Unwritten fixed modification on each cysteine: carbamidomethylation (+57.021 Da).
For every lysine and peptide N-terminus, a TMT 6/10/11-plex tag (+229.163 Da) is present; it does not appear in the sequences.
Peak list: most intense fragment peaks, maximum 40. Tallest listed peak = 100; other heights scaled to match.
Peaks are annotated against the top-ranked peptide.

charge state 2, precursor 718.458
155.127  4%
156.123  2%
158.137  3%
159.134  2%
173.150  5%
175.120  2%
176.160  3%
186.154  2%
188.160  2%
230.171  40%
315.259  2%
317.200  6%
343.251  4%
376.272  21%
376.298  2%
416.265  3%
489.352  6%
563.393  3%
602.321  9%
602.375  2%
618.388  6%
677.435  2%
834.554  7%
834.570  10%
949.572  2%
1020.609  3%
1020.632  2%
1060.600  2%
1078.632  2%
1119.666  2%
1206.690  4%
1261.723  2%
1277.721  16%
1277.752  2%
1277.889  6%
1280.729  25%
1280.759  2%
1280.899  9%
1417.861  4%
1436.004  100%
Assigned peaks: 376.272 = y1; 834.570 = y3; 1020.632 = y5; 317.200 = b1; 416.265 = b2; 602.321 = b4
Rank 1: SVADTKK
P(correct): 90%
PTMs: only the fixed ones
Monoisotopic mass: 1434.9015 Da
Share of listed intensity explained: 15%
Cleavages seen: 4 of 6
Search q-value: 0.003
Protein match: Ribosome-recycling factor (frr, Q0KA19)
Location: 2-8
Measured neutral mass: 1434.901 Da

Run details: The sample was prepared from Cupriavidus necator H16. Recorded for this sample: strain: H16; material: cells. Proteins were proteolysed with trypsin. Instrument | Q Exactive. The software merged each recognised isotope cluster into one peak at charge 1.